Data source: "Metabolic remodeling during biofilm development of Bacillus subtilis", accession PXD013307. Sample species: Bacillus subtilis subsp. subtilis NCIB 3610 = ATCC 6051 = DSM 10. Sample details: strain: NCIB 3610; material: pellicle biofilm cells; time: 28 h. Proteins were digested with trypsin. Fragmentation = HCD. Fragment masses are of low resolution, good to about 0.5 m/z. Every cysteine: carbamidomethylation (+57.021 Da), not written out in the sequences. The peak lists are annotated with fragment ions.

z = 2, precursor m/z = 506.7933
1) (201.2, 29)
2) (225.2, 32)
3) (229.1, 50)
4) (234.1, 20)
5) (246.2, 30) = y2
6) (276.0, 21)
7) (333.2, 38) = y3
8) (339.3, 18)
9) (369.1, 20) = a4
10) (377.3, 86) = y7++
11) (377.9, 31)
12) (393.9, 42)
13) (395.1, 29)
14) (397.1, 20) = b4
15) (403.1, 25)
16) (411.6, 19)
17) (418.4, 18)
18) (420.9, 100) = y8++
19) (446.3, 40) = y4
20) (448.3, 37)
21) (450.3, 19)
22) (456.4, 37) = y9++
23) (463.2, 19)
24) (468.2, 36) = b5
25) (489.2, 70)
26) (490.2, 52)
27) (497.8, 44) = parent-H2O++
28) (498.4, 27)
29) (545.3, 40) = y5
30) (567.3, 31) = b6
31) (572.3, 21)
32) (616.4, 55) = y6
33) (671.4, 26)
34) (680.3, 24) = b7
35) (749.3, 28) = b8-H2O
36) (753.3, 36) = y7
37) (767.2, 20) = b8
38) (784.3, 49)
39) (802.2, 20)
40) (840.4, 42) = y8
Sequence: TASHAVISVK
Estimated confidence: 0.99
Lower-ranked matches: none in contention
Chemical formula: C44H77N13O14
Explained intensity: 52%
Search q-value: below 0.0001
From protein: Sporulation kinase C (kinC, P39764)
Protein positions: 353-362
Organism: Bacillus subtilis
Precursor neutral mass: 1011.572 Da